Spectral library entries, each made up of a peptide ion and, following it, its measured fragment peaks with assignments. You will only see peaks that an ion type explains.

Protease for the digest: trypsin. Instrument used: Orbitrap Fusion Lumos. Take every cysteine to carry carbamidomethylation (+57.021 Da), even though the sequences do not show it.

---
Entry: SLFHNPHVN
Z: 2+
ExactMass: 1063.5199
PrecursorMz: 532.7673
peak_list:
  110.071: 20  # Imm-H
  120.081: 19  # Imm-F
  133.061: 10  # y1
  173.129: 49  # a2
  201.123: 18  # b2
  215.103: 4  # y2-17
  232.129: 10  # y2
  235.119: 18  # internal PH
  237.135: 9  # internal HV
  252.109: 10  # internal HN
  257.139: 6  # internal FH-28
  285.135: 12  # internal FH
  334.188: 5  # internal PHV
  349.162: 5  # internal HNP
  369.188: 21  # y3
  399.177: 10  # internal FHN
  449.215: 7  # y4-17
  457.255: 5  # a4
  466.241: 35  # y4
  485.251: 7  # b4
  486.223: 7  # internal HNPH
  563.261: 4  # y5-17
  580.283: 11  # y5
  599.293: 19  # b5
  696.345: 7  # b6
  700.317: 10  # y6-17
  717.343: 32  # y6
  805.406: 100  # a7
  833.403: 46  # b7
  847.386: 9  # y7-17
  864.409: 29  # y7
Match confidence: confident